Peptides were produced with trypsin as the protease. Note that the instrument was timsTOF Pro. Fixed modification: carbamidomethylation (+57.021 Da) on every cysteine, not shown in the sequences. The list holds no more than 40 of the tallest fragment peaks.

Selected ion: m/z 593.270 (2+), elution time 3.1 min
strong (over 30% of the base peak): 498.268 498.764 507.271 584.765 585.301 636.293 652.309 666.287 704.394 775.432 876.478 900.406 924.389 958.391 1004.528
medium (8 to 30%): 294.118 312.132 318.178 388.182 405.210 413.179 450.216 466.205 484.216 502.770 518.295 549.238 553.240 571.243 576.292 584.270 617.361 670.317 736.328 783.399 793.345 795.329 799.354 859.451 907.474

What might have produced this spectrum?
1. SRFESEGMSR (secure, 99%)

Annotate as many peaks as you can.
666.287 (y6), 924.389 (b8), 736.328 (b6), 795.329 (y7), 793.345 (b7), 584.270 (precursor-H2O++), 450.216 (y4)

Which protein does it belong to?
Myosin heavy chain (QVE165_LOCUS18469, A0A814LPC1, Adineta steineri), residues 1381 to 1390; it is shared, with other genes numbering 4.

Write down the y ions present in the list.
y4, y6 and y7.

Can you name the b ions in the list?
b6, b7 and b8.

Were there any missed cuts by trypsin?
1, on the C-terminal side of R2.